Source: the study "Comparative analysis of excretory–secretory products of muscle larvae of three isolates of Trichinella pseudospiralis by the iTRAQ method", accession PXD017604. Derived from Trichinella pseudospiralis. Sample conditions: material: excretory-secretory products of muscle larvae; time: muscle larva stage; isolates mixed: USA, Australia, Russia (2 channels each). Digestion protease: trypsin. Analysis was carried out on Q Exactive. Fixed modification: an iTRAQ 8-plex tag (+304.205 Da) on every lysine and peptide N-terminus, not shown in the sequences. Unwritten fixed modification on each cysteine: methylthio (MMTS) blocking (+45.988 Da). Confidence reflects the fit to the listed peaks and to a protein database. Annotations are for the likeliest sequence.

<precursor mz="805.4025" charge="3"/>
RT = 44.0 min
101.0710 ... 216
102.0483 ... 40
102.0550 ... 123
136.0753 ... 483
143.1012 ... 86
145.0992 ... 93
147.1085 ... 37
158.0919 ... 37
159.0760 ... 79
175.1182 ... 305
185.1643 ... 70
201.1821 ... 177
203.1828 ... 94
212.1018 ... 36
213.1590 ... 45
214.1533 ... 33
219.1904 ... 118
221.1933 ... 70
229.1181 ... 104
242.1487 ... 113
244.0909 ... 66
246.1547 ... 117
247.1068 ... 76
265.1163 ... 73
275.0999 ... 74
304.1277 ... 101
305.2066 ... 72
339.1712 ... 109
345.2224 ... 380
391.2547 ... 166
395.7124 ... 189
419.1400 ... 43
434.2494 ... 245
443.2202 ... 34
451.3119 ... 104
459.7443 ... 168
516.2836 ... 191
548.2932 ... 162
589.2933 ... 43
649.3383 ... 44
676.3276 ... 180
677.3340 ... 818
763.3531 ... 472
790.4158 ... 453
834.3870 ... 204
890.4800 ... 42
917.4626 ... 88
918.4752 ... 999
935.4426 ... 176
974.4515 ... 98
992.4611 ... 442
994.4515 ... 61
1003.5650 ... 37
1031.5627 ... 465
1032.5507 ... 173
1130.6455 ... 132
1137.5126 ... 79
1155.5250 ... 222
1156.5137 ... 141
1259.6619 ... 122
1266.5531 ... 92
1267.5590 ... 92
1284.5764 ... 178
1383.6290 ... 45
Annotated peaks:
918.48,b5
677.33,b3
136.08,imm. Y
763.35,y7
1031.56,b6
790.42,b4
992.46,y10
345.22,y3
175.12,y1
434.25,b1
1155.53,y11
101.07,imm. Q
834.39,y8
676.33,y6
1284.58,y12
935.44,y9
548.29,b2
1130.65,b7
102.06,imm. E
1259.66,b8
246.15,y2
242.15,int. LQ
229.12,int. VE
974.45,y10-H2O
1267.56,y12-NH3
1266.55,y12-H2O
159.08,int. GT
1137.51,y11-H2O
185.16,int. LV-CO
244.09,int. NE
213.16,int. LV
1383.63,y13
649.34,a3
589.29,y5
419.14,int. SSED
890.48,a5
158.09,y1-NH3
1003.57,a6
443.22,y4-NH3
214.15,int. LQ-CO
Best match: ENELQLVEYGTASSEDVAR
Confidence: firm
Other contenders: none
PTMs: only the fixed ones; Chemical formula: C95[13C]7H164N27[15N]O39; Calculated monoisotopic mass: 2413.1916 Da; Precursor error: -2.4 ppm; Backbone bonds with an ion: 17 of 18; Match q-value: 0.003; Measured neutral mass: 2413.186 Da; Termini: one end was not made by the enzyme; Order not fixed by the main ion series: E15-D16